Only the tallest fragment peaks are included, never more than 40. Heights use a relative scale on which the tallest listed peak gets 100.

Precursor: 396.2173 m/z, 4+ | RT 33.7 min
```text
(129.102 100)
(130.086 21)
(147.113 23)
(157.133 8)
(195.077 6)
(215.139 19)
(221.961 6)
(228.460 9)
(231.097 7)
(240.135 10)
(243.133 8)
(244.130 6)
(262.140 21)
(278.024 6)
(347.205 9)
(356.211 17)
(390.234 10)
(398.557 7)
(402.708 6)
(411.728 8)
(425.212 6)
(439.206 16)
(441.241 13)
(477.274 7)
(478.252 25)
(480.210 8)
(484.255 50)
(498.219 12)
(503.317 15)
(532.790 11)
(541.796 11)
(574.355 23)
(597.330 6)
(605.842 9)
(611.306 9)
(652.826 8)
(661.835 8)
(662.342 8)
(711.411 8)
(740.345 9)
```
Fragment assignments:
- 147.113: y1 +K
- 262.140: y2 +D
- 390.234: y3 +K
- 503.317: y4 +L
- 574.355: y5 +A
- 711.411: y6 +H
- 356.211: y6++
- 477.274: y8++ +IE
- 541.796: y9++ +E
- 605.842: y10++ +K
- 243.133: b2 +IE
- 129.102: y1-H2O
- 130.086: y1-NH3
- 244.130: y2-H2O
- 347.205: y6-H2O++
- 411.728: y7-H2O++
- 532.790: y9-H2O++
- 597.330: y10-NH3++
- 611.306: b5-H2O
- 215.139: a2
Match: IEEKEIEHALKDK (confidence 0.99)
Mods: none; Molecular formula: C69H116N18O24; Precursor error: -0.6 ppm; Intensity explained: 60%; Backbone bonds with an ion: 10 of 12; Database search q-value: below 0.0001; From protein: Cell division control protein 6 homolog (CDC6, Q99741); Protein positions: 536-548; Taxon: Homo sapiens

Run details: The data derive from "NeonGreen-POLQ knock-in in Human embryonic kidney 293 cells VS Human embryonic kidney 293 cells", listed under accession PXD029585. Sampled organism(s): Homo sapiens. Experimental condition: strain: HEK-293T; material: nuclear extract; extract: mNeonGreen-Trap immunoprecipitation. Digested with trypsin. Data were collected with HCD fragmentation on Orbitrap Exploris 480.